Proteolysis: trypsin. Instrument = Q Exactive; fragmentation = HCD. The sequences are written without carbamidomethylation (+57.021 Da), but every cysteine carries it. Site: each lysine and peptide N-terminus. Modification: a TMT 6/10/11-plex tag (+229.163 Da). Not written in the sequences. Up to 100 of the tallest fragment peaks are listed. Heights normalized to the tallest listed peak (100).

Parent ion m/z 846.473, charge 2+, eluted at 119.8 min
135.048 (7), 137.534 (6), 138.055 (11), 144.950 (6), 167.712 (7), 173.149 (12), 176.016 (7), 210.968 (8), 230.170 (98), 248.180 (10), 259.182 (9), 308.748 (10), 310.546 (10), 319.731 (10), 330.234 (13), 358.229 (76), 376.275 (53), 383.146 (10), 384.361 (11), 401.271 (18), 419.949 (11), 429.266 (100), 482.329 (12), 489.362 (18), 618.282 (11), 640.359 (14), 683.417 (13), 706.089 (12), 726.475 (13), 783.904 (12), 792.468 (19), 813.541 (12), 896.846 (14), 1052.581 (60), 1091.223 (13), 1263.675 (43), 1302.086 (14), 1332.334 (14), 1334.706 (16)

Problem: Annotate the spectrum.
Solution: 429.266 -> b2; 230.170 -> tag ion; 358.229 -> b1; 1052.581 -> y7; 376.275 -> y1; 1263.675 -> y9; 792.468 -> y5; 401.271 -> a2; 489.362 -> y2; 1334.706 -> y10; 640.359 -> b4; 330.234 -> a1

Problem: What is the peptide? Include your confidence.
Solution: QAPNPYSSEIK
Conf.: 99%

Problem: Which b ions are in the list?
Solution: b1, b2 and b4.

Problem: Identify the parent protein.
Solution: 3'-5' exoribonuclease HELZ2 (HELZ2, Q9BYK8), residues 2536 to 2546.